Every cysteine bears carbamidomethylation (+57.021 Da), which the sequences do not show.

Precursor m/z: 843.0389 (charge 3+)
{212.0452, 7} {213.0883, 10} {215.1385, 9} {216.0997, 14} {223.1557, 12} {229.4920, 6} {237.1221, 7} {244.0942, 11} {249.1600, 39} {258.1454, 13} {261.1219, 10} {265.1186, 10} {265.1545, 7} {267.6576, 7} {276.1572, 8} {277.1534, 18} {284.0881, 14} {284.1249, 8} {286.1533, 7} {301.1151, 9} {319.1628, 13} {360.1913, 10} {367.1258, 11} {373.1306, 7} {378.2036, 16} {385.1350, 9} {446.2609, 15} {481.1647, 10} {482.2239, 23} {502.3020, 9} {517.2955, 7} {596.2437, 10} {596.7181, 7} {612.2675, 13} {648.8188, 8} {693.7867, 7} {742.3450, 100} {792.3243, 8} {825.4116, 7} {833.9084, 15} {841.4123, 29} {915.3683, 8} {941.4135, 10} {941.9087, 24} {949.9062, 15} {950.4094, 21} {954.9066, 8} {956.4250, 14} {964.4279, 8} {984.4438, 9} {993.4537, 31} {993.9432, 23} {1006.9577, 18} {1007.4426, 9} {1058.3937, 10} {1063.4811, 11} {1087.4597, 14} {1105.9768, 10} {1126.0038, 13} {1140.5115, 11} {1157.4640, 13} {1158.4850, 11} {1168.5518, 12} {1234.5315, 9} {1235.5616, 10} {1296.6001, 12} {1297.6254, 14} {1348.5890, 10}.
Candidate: GNETNINQGNHNFMDVPYYGDK
Certainty: 0.99
Other contenders: none found
Modified residues: none
Elemental formula: C108H155N31O38S
Matched intensity: 39%
Order taken from the database: N2-E3, N5-I6, N7-H11, G20-K22
Fragment annotation: 284.0881 b3-NH3, 301.1151 b3, 319.1628 y3, 360.1913 int. VPY, 385.1350 b4-NH3, 482.2239 y4, 612.2675 b6-NH3, 742.3450 y6, 841.4123 y7, 941.4135 y16-NH3²⁺, 941.9087 b17²⁺, 949.9062 y16²⁺, 950.4094 y16²⁺ 13C, 956.4250 y8, 1063.4811 y18²⁺, 1087.4597 y9, 1234.5315 y10, 1235.5616 y21²⁺, 1348.5890 y11

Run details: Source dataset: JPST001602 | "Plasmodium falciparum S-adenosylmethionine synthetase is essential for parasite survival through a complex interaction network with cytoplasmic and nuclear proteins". Sample conditions: organism: Plasmodium falciparum; strain: NF54; extract: streptavidin pull-down of biotinylated proteins; method: nanoLC-MS/MS Orbitrap Exploris 480 DDA positive mode. Digested with trypsin. The technique used to fragment the peptides was HCD.